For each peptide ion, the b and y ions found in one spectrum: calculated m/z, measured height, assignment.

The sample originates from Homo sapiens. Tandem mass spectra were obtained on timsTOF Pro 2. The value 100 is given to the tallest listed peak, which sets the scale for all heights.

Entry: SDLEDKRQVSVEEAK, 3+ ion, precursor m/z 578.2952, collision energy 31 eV
486.741	55	b8 2+
575.304	73	y5
587.333	45	y10 2+
644.846	45	y11 2+
662.336	18	y6
709.368	100	y12 2+

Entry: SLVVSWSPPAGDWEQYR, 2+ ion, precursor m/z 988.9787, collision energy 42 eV
300.192	39	b3
338.182	100	y2
399.260	85	b4
466.241	15	y3
486.292	89	b5
595.283	44	y4
672.372	48	b6
759.404	62	b7
781.363	41	y5
896.390	15	y6
953.411	36	y7
1121.501	42	y9
1218.554	32	y10
1305.586	71	y11
1382.674	17	b13
1578.697	17	y13
1677.766	15	y14

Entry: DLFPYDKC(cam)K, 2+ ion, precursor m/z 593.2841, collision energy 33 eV
229.118	52	b2
307.143	43	y2
435.238	100	y3
550.265	72	y4
713.329	67	y5
810.381	100	y6

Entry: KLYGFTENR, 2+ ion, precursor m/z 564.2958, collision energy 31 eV
289.162	69	y2
405.250	58	b3
462.271	88	b4
519.252	58	y4
609.340	32	b5
666.321	78	y5
723.342	68	y6
886.405	100	y7
999.489	82	y8

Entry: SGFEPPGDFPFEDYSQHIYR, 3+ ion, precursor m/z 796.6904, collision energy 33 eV
292.129	72	b3
338.182	13	y2
421.172	78	b4
451.266	51	y3
483.743	15	y7 2+
518.225	13	b5
588.325	27	y4
679.312	78	y10 2+
727.839	13	y11 2+
801.373	39	y12 2+
935.923	40	y15 2+
984.450	100	y16 2+
1048.971	88	y17 2+
1357.617	26	y10
1454.670	65	y11

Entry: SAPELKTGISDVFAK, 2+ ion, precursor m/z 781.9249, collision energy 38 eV
218.150	52	y2
256.129	33	b3
365.218	64	y3
385.172	71	b4
464.287	83	y4
498.256	40	b5
579.314	20	y5
626.351	27	b6
666.346	20	y6
727.398	20	b7
779.430	59	y7
836.451	36	y8
897.504	21	b9
937.499	100	y9
984.536	47	b10
1065.594	73	y10
1099.563	73	b11
1178.678	29	y11
1198.631	50	b12
1307.721	21	y12
1416.737	24	b14

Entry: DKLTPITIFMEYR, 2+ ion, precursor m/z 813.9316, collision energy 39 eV
244.129	6	b2
338.182	9	y2
357.213	26	b3
458.261	82	b4
467.225	19	y3
555.314	21	b5
598.265	8	y4
668.398	10	b6
745.334	22	y5
769.445	12	b7
858.418	17	y6
882.529	19	b8
959.466	13	y7
1029.598	9	b9
1072.550	20	y8
1160.638	4	b10
1169.602	100	y9
1270.650	21	y10
1289.681	9	b11
1383.734	21	y11
1452.744	9	b12

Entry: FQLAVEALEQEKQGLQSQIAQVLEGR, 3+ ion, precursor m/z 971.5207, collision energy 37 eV
276.134	66	b2
361.183	69	y3
389.218	52	b3
460.255	57	b4
474.267	100	y4
507.291	86	y9 2+
550.807	75	y10 2+
559.324	42	b5
573.336	40	y5
614.836	36	y11 2+
688.366	46	b6
693.867	52	b12 2+
699.889	41	y13 2+
701.394	74	y6
757.896	69	b13 2+
759.404	29	b7
763.918	46	y14 2+
772.431	86	y7
786.407	52	b14 2+
827.965	56	y15 2+
842.949	46	b15 2+
872.488	24	b8
885.515	48	y8
892.487	85	y16 2+
906.978	70	b16 2+
950.494	63	b17 2+
956.516	94	y17 2+
1001.530	48	b9
1013.574	29	y9
1014.523	54	b18 2+
1021.037	70	y18 2+
1071.066	73	b19 2+
1077.579	22	y19 2+
1100.606	47	y10
1106.584	24	b20 2+
1113.098	24	y20 2+
1129.589	11	b10
1170.613	59	b21 2+
1177.619	93	y21 2+
1220.148	32	b22 2+
1227.153	62	y22 2+
1228.664	73	y11
1258.631	11	b11
1262.672	93	y23 2+
1319.214	24	y24 2+
1341.749	30	y12
1386.726	32	b12
1398.770	35	y13
1514.785	22	b13
1526.828	45	y14

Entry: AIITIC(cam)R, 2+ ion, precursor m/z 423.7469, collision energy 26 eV
335.150	49	y2
448.234	46	y3
549.281	58	y4
662.365	100	y5
775.449	35	y6

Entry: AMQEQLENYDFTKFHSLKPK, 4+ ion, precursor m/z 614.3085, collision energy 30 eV
244.166	14	y2
331.143	71	b3
428.756	33	y7 2+
460.186	67	b4
492.803	56	y8 2+
543.327	100	y9 2+
616.861	30	y10 2+
674.375	82	y11 2+
701.329	28	b6
709.436	14	y6
812.928	34	y13 2+
873.396	61	b14 2+
877.449	56	y14 2+
933.991	30	y15 2+
1624.848	33	y13

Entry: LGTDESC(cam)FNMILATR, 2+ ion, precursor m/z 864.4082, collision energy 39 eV
272.160	40	b3
347.204	38	y3
460.288	100	y4
516.230	71	b5
573.372	44	y5
704.412	20	y6
818.455	89	y7
965.524	91	y8
1125.554	51	y9
1155.445	20	b10
1212.586	75	y10
1341.629	51	y11
1381.613	20	b12